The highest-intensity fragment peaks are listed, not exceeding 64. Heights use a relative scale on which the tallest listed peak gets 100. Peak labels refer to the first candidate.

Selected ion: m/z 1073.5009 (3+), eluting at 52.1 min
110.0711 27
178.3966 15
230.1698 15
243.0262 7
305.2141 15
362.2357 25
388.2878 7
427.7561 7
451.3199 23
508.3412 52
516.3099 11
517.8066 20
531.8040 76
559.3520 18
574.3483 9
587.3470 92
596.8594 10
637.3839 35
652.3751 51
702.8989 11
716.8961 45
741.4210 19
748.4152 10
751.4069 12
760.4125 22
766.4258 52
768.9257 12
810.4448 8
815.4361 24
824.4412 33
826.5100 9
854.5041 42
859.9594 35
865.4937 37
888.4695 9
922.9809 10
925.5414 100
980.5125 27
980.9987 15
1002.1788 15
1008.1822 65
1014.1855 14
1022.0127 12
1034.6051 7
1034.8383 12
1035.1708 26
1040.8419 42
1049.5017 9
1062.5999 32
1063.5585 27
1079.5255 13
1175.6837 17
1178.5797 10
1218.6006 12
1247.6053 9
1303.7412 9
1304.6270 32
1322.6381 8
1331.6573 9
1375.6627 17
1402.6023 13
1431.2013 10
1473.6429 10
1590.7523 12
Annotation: 451.3199 (y(1) +K(+304.21)), 508.3412 (y(2) +G), 637.3839 (y(3) +E), 766.4258 (y(4) +E), 865.4937 (y(5) +V), 980.5125 (y(6) +D), 362.2357 (b(1) +(+304.21)-G), 516.3099 (b(3) +PG), 587.3470 (b(4) +A), 741.4210 (b(6) +PG), 854.5041 (b(7) +L), 925.5414 (b(8) +A), 1062.5999 (b(9) +H), 531.8040 (b(9)++), 1175.6837 (b(10) +L), 1303.7412 (b(11) +Q), 652.3751 (b(11)++), 716.8961 (b(12)++ +E), 760.4125 (b(13)++ +S), 824.4412 (b(14)++ +Q), 859.9594 (b(15)++ +A), 888.4695 (b(16)++ +G), 748.4152 (y(4)-H2O), 1063.5585 (y(7)-H3PO4), 1178.5797 (y(8)-H3PO4), 1402.6023 (y(10)-H3PO4), 1473.6429 (y(11)-H3PO4), 751.4069 (b(13)-H2O++), 815.4361 (b(14)-H2O++), 922.9809 (b(17)-H3PO4++), 559.3520 (a(4)), 826.5100 (a(7)), 1034.6051 (a(9)), 1040.8419 (p-H3PO4+++), 110.0711 (H immonium), 305.2141 (tag ion)
Suggested sequence: (+304.21)-GPGAPGLAHLQESQAGS(+79.97)DT(+79.97)DVEEGK(+304.21), very strong
Modifications: a TMTpro tag on the N-terminus, phosphorylation on S17, phosphorylation on T19 and a TMTpro tag on K25; Molecular formula: C117[13C]14H212N32[15N]4O53P2; Precursor error: -0.6 ppm; Cleavages seen: 20 of 24; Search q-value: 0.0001; Species: Homo sapiens; Order not shown by the fragments: P2-G3, P5-G6, S17-T19

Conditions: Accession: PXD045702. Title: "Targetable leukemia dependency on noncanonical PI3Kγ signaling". The specimen is from Homo sapiens. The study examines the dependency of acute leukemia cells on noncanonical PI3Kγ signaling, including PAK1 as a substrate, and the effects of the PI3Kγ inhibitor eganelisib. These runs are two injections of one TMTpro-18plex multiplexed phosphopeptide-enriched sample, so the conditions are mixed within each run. Sample conditions: extract: phosphopeptide enrichment (Fe-NTA). The peptides result from digestion with trypsin. MS/MS on Orbitrap Fusion Lumos, fragmentation by HCD.